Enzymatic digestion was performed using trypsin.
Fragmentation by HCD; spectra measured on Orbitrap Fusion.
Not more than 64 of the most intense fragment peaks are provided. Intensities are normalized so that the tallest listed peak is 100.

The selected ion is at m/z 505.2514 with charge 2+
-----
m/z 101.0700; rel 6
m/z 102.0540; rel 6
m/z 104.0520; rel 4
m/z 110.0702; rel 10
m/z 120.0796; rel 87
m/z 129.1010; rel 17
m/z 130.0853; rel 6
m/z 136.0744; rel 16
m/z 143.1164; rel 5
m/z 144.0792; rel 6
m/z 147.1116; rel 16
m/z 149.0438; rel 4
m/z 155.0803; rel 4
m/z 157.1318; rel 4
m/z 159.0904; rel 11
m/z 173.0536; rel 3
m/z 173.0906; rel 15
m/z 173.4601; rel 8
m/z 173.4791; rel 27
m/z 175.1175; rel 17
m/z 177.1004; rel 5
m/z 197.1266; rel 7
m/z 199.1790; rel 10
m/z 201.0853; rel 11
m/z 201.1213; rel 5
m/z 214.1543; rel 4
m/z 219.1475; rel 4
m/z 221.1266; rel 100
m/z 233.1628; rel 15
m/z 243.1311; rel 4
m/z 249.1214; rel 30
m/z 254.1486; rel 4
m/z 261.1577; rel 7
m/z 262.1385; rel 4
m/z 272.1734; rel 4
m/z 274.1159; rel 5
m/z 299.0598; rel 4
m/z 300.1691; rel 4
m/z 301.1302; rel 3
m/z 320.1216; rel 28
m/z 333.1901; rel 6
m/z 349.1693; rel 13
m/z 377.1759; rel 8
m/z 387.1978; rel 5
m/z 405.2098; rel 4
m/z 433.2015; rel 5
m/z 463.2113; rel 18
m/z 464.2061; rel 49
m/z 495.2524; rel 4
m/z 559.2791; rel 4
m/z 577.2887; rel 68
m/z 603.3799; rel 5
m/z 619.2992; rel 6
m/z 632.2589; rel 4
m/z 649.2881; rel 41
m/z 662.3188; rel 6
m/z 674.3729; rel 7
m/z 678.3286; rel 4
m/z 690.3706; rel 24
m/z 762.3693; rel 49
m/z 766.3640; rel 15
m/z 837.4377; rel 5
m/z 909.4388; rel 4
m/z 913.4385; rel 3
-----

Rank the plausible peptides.
* GDFLLSSDR (prob. 99%)

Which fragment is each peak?
120.0796 immonium F, 577.2887 y5, 464.2061 y4, 320.1216 b3, 690.3706 y6, 175.1175 y1, 377.1759 y3, 837.4377 y7, 433.2015 b4, 405.2098 a4, 559.2791 y5-H2O, 173.0536 b2
Further peaks fit a co-eluting peptide: TFIWNSDK (2+, m/z 505.75): 147.1116 y1, 249.1214 b2, 262.1385 y2, 349.1693 y3, 463.2113 y4, 649.2881 y5, 662.3188 b5, 762.3693 y6, 909.4388 y7